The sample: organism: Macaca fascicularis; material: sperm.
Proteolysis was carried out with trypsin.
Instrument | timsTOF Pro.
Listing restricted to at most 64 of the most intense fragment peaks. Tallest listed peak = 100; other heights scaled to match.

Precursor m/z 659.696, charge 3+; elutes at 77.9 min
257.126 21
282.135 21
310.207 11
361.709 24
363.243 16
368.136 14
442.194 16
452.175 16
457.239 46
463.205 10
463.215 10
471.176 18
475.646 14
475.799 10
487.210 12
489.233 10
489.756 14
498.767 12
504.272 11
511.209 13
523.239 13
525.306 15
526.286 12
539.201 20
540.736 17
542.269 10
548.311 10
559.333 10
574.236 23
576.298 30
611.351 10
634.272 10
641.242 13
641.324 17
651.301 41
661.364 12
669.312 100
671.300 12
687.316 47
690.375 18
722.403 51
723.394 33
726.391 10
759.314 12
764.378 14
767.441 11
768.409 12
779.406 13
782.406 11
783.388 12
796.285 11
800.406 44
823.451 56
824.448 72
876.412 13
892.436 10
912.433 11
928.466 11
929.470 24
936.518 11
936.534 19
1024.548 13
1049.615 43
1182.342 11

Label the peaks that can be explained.
722.403 → y6
361.709 → y6 2+
823.451 → y7
936.534 → y8
1049.615 → y9
525.306 → y9 2+
257.126 → b2
487.210 → b4
574.236 → b5
687.316 → b6
800.406 → b7
928.466 → b8
669.312 → b6-H2O
782.406 → b7-H2O
783.388 → b7-NH3
463.215 → internal TPTY
576.298 → internal PTYIT

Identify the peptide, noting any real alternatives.
#1 QQTESLLQLLTPTYITK, 99%